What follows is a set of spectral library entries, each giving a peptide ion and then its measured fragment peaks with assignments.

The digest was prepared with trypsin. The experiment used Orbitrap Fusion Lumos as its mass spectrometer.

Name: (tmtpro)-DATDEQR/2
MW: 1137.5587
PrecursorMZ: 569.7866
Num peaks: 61
175.119 18 y1
226.822 20
230.077 3
230.170 4
240.097 2
245.077 3 internal DE
268.140 2
269.124 3
270.108 2
285.166 2 y2-H2O
286.151 9 y2-NH3
303.177 50 y2
305.214 1 tag ion
322.301 1
329.144 2
355.125 1
380.156 3
392.247 1 a1
397.182 2
398.168 2
414.208 4 y3-H2O
415.193 2 y3-NH3
420.241 13 b1
432.220 56 y3
491.279 8 b2
495.183 2
530.218 4 y4-NH3
547.248 2 y4
547.774 2
552.231 2
560.780 6 precursor-H2O^2+
564.328 2 a3
574.316 4 b3-H2O
592.326 9 b3
648.296 2 y5
675.303 2
701.319 3 y6-H2O
702.304 2 y6-NH3
707.352 39 b4
719.331 64 y6
745.476 2
808.401 5 a5
817.335 2
823.023 1
834.362 3
836.396 21 b5
853.424 1
891.381 2
909.400 7
964.430 7
966.423 14
977.429 29
979.429 37
981.440 44
983.447 100
1005.437 1
1008.429 3
1009.434 4
1011.443 5
1012.445 5
1155.831 2
Confidence: very high

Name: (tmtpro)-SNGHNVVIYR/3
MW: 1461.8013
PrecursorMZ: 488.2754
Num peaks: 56
110.071 73 Imm-H
175.119 34 y1
206.092 6
213.087 6
214.118 4 internal NV
215.139 12
226.814 21
226.830 17
230.169 6
258.374 4
294.688 65
305.213 7 tag ion
313.187 12 internal NVV
321.155 21 y2-NH3
328.178 26
330.207 36
336.691 56
338.182 15 y2
350.689 39 b4^2+
366.197 31
407.710 50 b5^2+
409.714 11
434.260 21
451.265 25 y3
451.320 45
456.262 14
457.245 13 b6^2+
479.266 11 y8^2+
506.289 19 b2
508.342 5
535.315 14 a3
548.287 4
550.334 46 y4
562.309 5
563.311 100 b3
582.359 11
645.342 13
649.401 40 y5
651.340 10
651.839 15
653.346 21
659.385 7
669.392 26
716.383 17
745.460 8
746.422 8 y6-NH3
763.444 60 y6
774.417 7
784.415 7
900.503 6 y7
957.525 9 y8
1140.538 9
1148.561 19
1152.560 4
1160.633 4
1490.990 4
Confidence: very high

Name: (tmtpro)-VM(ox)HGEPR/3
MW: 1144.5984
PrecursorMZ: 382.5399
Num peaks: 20
110.071 10 Imm-H
118.969 8
226.811 24
226.827 100
272.172 11 y2
305.215 20 tag ion
315.647 8
349.145 9
364.217 29
364.251 16
404.283 12 b1
458.233 14 y4
477.057 11
487.325 12
512.536 8
535.653 9
632.562 9
745.388 13 b4
1151.137 9
1155.949 16
Confidence: very high

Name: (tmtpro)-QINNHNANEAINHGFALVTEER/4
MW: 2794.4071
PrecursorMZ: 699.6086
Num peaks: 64
110.071 84 Imm-H
175.119 17 y1
195.088 7 internal HG
207.088 4
224.114 7 internal NH-CO
226.810 3
226.826 18
235.083 4
244.093 5 internal NE
252.109 10 internal NH
269.124 3
276.135 4 internal GFA
287.135 5 y2-NH3
304.161 35 y2
309.131 4 internal NHG
315.129 8 internal ANE
386.166 5 internal ANEA
389.219 4 internal GFAL
433.275 33 b1
433.744 19
442.258 25
447.741 7 b5-NH3^2+
451.319 7
456.254 25 b5^2+
490.765 6
499.280 8
504.764 13 b6-NH3^2+
513.276 44 b6^2+
534.252 24 y4
546.357 16 b2
548.794 26 b7^2+
579.798 19 y10^2+
592.301 11 b13^3+
597.304 11 b8-NH3^2+
605.815 20 b8^2+
611.309 26 b14^3+
633.320 32 y5
660.401 25 b3
661.824 26 b9-NH3^2+
670.337 55 b9^2+
697.342 32 b10-NH3^2+
705.856 64 b10^2+
746.397 35 y6
753.884 7 b11-NH3^2+
754.386 7 b11-NH3^2+ iso1
762.396 16 b11^2+
774.443 50 b4
810.906 15 b12-NH3^2+
817.441 58 y7
819.422 24 b12^2+
850.428 5 y15^2+
885.940 7 y16^2+
911.504 7 b5
934.452 5 y17-NH3^2+
942.959 7 y17^2+
943.464 8 y17^2+ iso1
964.509 47 y8
1011.491 4 y18^2+
1021.530 100 y9
1158.589 20 y10
1255.603 4 y11-NH3
1256.605 4 y11-NH3 iso1
1272.633 20 y11
1385.711 6 y12
Confidence: very high